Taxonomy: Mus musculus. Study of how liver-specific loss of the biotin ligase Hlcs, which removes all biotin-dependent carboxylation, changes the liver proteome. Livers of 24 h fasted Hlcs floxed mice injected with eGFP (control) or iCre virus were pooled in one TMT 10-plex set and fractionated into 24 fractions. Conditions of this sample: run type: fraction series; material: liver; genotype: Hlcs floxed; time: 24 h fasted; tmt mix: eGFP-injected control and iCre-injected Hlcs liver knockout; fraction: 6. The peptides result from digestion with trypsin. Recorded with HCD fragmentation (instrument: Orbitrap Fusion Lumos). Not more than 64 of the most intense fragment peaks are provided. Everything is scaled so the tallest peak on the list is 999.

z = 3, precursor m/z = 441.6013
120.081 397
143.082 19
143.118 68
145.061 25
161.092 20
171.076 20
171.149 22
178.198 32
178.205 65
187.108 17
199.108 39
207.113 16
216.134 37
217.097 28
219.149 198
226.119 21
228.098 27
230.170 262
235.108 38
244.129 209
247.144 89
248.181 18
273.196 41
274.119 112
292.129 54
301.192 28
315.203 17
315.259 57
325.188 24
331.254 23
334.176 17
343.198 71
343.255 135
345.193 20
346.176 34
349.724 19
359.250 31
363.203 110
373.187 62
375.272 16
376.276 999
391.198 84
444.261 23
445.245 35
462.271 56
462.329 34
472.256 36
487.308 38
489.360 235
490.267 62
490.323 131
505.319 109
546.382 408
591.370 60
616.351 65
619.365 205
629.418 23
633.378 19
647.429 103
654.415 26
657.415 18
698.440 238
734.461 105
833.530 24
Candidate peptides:
1. VFSGVVSTGLK[+229.1629] - very high, 99%
Mods: a TMT 6/10/11-plex tag on K11; Chemical formula: C58[13C]4H104N13[15N]O17; Theoretical neutral mass: 1321.7808 Da; Error: +0.9 ppm; Backbone bonds with an ion: 9 of 10; Protein's organism: Mus musculus; Precursor neutral mass: 1321.782 Da; Order taken from the database: V1-F2
Matched peaks:
120.081 → F immonium
145.061 → SG internal
187.108 → VS internal
207.113 → FS-CO internal
217.097 → FS-H2O internal
219.149 → a2
226.119 → SGV-H2O internal
230.170 → cleaved tag
235.108 → FS internal
244.129 → SGV internal
247.144 → b2
274.119 → FSG-H2O internal
292.129 → FSG internal
334.176 → b3
343.198 → SGVV internal
359.250 → y1-NH3
363.203 → a4
373.187 → b4-H2O
376.276 → y1
391.198 → b4
462.271 → a5
472.256 → b5-H2O
489.360 → y2
490.267 → b5
546.382 → y3
629.418 → y4-H2O
647.429 → y4
734.461 → y5
833.530 → y6